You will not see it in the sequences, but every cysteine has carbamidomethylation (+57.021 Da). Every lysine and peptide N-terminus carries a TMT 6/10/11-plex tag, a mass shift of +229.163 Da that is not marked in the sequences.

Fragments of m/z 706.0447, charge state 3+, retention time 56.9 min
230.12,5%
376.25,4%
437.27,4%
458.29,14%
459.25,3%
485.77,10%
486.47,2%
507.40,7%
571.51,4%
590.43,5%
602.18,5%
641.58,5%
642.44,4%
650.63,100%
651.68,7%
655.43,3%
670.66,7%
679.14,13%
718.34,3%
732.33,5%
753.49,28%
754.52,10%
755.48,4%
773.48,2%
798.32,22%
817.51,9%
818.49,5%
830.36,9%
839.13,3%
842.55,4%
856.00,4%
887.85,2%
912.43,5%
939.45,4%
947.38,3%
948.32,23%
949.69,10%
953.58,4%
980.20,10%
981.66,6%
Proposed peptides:
1. LDLAGRDLTDYM(ox)MK - fair, 80%
2. LDLAGRDLTDYMM(ox)K - speculative, 15%
The fragments leave the site open.
Precursor neutral mass: 2115.112 Da
Fragment assignments (best match):
230.12,5% n/a
376.25,4% y(1)
437.27,4% n/a
458.29,14% b(2)
459.25,3% b(2) 13C
485.77,10% b(7)(2+)
486.47,2% n/a
507.40,7% y(2)
571.51,4% b(3)
590.43,5% n/a
602.18,5% n/a
641.58,5% n/a
642.44,4% n/a
650.63,100% b(10)(2+)
651.68,7% n/a
655.43,3% n/a
670.66,7% n/a
679.14,13% n/a
718.34,3% n/a
732.33,5% n/a
753.49,28% n/a
754.52,10% n/a
755.48,4% n/a
773.48,2% y(11)(2+)
798.32,22% n/a
817.51,9% y(4)
818.49,5% y(4) 13C
830.36,9% y(12)(2+)
839.13,3% n/a
842.55,4% n/a
856.00,4% n/a
887.85,2% n/a
912.43,5% n/a
939.45,4% n/a
947.38,3% n/a
948.32,23% n/a
949.69,10% n/a
953.58,4% b(7)-17
980.20,10% n/a
981.66,6% n/a

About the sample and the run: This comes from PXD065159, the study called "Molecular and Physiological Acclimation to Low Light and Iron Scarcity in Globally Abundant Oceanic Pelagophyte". Sample organism: Pelagomonas calceolata. Proteins were cut into peptides with trypsin. Which instrument and fragmentation? LTQ Orbitrap Velos and CID. Fragment masses are of low resolution, good to about 0.5 m/z.